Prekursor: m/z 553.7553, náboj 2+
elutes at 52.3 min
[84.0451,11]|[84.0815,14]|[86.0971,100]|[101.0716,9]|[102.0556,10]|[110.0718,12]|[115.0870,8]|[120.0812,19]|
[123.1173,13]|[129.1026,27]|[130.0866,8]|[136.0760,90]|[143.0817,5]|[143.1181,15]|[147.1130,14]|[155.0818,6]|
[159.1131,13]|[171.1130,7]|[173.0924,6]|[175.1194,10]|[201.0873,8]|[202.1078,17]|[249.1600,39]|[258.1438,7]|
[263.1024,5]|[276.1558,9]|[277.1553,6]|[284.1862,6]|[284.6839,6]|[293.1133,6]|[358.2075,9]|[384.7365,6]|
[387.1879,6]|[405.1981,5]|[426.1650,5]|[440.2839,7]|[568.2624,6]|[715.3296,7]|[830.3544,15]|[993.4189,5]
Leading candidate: LYDFYEEK (prob. 0.99)
Formula: C53H71N9O17; Monoisotopic mass: 1105.4968 Da; Precursor error: -0.7 ppm; Share of listed intensity explained: 72%; Bonds covered: 7 of 7; Protein: non-specific serine/threonine protein kinase (CAMK, D8LK20); Location: 132-139; Precursor neutral mass: 1105.496 Da; Residues whose order the peaks leave open: none
Peak identities: {"imm(E-H2O)": 84.05, "imm(K-NH3)": 84.08, "imm(L/I)": 86.10, "imm(E)": 102.06, "imm(F)": 120.08, "y1-H2O": 129.10, "y1-NH3": 130.09, "imm(Y)": 136.08, "y1": 147.11, "a2": 249.16, "y2-H2O": 258.14, "internal DF": 263.10, "y2": 276.16, "b2": 277.16, "internal YE": 293.11, "y3-H2O": 387.19, "y3": 405.20, "internal YDF": 426.17, "y4": 568.26, "y5": 715.33, "y6": 830.35, "y7": 993.42}

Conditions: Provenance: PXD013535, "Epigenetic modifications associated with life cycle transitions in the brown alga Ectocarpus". Species of origin: Ectocarpus siliculosus. Conditions of this sample: strain: Ec32; material: histones from isolated nuclei; extract: acid-extracted histones, SDS-PAGE gel band, protease digest. Digested with trypsin. Precursors were fragmented using HCD; instrument: Q Exactive HF-X.